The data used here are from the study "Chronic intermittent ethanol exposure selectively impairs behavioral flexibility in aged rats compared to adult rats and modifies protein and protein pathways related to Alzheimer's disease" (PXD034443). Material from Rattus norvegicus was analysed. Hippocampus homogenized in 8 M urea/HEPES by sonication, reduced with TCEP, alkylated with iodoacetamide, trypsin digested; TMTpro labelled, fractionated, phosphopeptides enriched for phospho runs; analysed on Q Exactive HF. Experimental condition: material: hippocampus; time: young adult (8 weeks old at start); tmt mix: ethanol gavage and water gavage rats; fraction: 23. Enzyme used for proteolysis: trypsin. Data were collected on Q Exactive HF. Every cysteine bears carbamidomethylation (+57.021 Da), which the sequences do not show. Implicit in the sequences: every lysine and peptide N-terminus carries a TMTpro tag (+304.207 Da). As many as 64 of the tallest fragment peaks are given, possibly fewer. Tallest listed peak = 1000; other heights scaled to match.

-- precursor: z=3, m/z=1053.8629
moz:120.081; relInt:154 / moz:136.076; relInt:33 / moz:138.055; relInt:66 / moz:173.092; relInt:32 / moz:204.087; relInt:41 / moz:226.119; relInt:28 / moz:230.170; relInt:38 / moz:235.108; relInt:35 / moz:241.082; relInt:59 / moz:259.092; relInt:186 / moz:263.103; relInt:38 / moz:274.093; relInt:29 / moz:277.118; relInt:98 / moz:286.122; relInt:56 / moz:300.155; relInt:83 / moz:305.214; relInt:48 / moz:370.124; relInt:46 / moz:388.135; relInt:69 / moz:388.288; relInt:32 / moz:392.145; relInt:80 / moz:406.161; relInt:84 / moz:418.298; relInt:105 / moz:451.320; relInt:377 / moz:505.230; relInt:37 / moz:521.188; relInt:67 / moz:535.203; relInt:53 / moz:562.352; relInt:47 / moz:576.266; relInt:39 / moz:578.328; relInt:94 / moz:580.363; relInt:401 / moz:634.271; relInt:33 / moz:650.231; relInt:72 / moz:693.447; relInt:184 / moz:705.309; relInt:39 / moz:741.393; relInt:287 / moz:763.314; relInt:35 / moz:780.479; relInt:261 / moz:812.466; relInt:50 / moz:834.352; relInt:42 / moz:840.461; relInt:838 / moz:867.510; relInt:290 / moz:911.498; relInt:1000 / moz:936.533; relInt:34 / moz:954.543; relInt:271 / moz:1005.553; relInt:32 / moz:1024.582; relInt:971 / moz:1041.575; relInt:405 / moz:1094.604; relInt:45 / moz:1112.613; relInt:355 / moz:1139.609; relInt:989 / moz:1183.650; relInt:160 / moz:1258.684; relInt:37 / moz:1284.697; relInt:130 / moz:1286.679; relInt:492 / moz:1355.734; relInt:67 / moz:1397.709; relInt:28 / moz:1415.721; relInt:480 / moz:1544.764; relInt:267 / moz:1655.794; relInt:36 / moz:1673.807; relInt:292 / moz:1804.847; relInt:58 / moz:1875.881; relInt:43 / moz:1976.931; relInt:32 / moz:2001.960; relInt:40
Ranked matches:
1. LCYVALDFEQ[Deamidated]EMATAASSSSLEK, very strong
Modifications: deamidation on Q10 | Chemical formula: C125[13C]14H221N27[15N]4O47S2 | Theoretical neutral mass: 3158.5649 Da | Precursor mass error: +0.6 ppm | Explained intensity: 94% | Bonds covered: 22 of 22 | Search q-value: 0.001 | Order taken from the database: none
Matched peaks: {"y1": 451.320, "y2": 580.363, "y3": 693.447, "y4": 780.479, "y5": 867.510, "y6": 954.543, "y7": 1041.575, "y8": 1112.613, "y9": 1183.650, "y10": 1284.697, "y11": 1355.734, "b1": 418.298, "b2": 578.328, "b3": 741.393, "b4": 840.461, "b5": 911.498, "b6": 1024.582, "b7": 1139.609, "b8": 1286.679, "b9": 1415.721, "b10": 1544.764, "b11": 1673.807, "b12": 1804.847, "b13": 1875.881, "b14": 1976.931, "y2-H2O": 562.352, "y6-H2O": 936.533, "y8-H2O": 1094.604, "b9-H2O": 1397.709, "b11-H2O": 1655.794, "a4": 812.466, "a8": 1258.684, "internal-AT": 173.092, "internal-DF-CO": 235.108, "internal-EQ[Deamidated]-H2O": 241.082, "internal-EQ[Deamidated]": 259.092, "internal-DF": 263.103, "internal-FE": 277.118, "internal-ALD": 300.155, "internal-EQ[Deamidated]E-H2O": 370.124, "internal-EQ[Deamidated]E": 388.135, "internal-DFE": 392.145, "internal-FEQ[Deamidated]": 406.161, "internal-LDFE": 505.230, "internal-DFEQ[Deamidated]": 521.188, "internal-FEQ[Deamidated]E": 535.203, "immonium F": 120.081, "immonium Y": 136.076, "whole tag": 305.214}